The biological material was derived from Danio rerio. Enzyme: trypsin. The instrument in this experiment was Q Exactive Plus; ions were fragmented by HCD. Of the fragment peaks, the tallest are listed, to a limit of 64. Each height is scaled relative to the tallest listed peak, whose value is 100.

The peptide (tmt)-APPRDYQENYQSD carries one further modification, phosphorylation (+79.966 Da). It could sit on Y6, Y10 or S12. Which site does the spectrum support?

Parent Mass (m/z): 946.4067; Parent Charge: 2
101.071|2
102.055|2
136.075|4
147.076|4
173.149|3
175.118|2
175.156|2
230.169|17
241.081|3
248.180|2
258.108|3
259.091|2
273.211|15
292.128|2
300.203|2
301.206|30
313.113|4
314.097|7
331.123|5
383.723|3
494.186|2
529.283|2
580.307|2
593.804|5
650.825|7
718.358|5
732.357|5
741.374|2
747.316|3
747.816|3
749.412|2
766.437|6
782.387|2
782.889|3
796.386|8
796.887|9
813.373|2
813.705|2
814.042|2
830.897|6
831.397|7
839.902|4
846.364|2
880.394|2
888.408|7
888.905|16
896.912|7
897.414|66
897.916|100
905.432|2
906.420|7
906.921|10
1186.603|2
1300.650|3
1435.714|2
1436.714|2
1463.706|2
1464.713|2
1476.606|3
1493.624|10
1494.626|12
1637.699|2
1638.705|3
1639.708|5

S12 is the site: (tmt)-APPRDYQENYQS(ph)D. The assignment to S12 agrees with b(10)^2+ at 732.357, b(11)^2+ at 796.386 and b(10) at 1463.706, while the assignment to Y10 does not. A modification at S12 accounts for b(9)^2+ at 650.825, b(10)^2+ at 732.357 and b(11)^2+ at 796.386, whereas one at Y6 does not.

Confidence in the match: high, 99%
Matched peaks: 301.206 (b(1)), 766.437 (b(5)), 529.283 (b(7)^2+), 1186.603 (b(8)), 593.804 (b(8)^2+), 1300.650 (b(9)), 650.825 (b(9)^2+), 1463.706 (b(10)), 732.357 (b(10)^2+), 796.386 (b(11)^2+), 331.123 (y(3)-98), 494.186 (y(4)-98), 1493.624 (y(12)-98), 747.316 (y(12)-98^2+), 749.412 (b(5)-17), 830.897 (b(12)-98^2+), 273.211 (a(1)), 1435.714 (a(10)), 897.414 (precursor-98^2+), 101.071 (imm Q), 102.055 (imm E), 136.075 (imm Y), 230.169 (cleaved tag), 747.816 (y(12)-98^2+ M+1), 796.887 (b(11)^2+ M+1), 831.397 (b(12)-98^2+ M+1), 897.916 (precursor-98^2+ M+1), 1436.714 (a(10) M+1), 1464.713 (b(10) M+1), 1494.626 (y(12)-98 M+1)